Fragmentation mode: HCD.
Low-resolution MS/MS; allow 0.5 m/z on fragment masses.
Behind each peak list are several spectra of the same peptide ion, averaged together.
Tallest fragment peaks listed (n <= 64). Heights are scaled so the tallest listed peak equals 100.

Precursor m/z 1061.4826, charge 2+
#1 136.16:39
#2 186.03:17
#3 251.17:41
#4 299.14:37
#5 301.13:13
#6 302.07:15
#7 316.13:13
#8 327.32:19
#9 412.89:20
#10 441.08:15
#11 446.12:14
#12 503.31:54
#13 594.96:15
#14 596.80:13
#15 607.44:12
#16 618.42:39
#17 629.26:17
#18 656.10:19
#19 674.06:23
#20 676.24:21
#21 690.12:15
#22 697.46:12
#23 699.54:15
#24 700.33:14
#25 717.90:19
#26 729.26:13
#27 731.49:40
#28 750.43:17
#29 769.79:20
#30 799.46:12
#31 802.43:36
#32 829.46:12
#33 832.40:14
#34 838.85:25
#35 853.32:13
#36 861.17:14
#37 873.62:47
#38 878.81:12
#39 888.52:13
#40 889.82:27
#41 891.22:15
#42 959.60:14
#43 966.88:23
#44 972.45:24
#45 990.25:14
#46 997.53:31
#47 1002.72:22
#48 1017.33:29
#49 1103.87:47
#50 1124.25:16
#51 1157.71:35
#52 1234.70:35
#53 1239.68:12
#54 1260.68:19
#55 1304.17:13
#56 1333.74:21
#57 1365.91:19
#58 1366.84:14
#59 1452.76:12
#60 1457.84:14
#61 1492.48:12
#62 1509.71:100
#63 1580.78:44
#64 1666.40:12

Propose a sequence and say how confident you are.
YYNTAGSMMTEAAIDGGITR, probability 0.99

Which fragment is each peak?
299.14 a2+ | 327.32 b2+ | 441.08 b3+ | 446.12 y4+ | 503.31 y5+ | 618.42 y6+ | 729.26 a7+ | 731.49 y7+ | 802.43 y8+ | 873.62 y9+ | 888.52 b8+ | 1002.72 y10+ | 1103.87 y11+ | 1234.70 y12+ | 1365.91 y13+ | 1366.84 y13+ 13C | 1452.76 y14+ | 1509.71 y15+ | 1580.78 y16+

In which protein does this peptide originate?
Cytochrome c-type biogenesis protein CcmF (ccmF, P33927), residues 566 to 585.

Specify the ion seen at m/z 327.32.
It is b2+ at m/z 327.32: the first 2 residues (YY), charge 1+.

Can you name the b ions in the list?
b2, b3 and b8.

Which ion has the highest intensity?
At m/z 1509.71 the ion is y15+, which denotes the last 15 residues (GSMMTEAAIDGGITR), charge 1+.